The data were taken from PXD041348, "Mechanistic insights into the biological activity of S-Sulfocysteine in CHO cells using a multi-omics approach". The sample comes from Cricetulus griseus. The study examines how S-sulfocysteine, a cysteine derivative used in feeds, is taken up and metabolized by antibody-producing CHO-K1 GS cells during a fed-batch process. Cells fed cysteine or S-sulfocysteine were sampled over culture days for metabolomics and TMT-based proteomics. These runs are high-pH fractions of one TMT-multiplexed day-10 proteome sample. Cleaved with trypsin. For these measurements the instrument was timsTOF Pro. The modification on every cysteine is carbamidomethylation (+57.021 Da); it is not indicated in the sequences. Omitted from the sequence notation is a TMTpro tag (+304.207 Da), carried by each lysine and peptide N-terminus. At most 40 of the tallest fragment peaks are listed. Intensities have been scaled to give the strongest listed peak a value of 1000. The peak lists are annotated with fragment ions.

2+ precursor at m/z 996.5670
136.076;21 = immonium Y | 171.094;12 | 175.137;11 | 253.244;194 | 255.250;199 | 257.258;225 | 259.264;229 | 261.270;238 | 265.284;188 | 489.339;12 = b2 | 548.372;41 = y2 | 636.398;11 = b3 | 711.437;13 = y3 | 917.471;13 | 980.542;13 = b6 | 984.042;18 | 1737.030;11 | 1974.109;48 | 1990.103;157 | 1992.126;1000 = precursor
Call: AIFENTLSTYPK
Posterior probability: 0.90
Close rivals: n/a
Modifications: only the fixed ones
Chemical formula: C80[13C]14H148N16[15N]4O26
Precursor mass error: -1.5 ppm
Bond coverage: 5 of 11
Neutral mass: 1991.119 Da
Order not fixed by the main ion series: A1-I2, E4-T6, L7-T9, P11-K12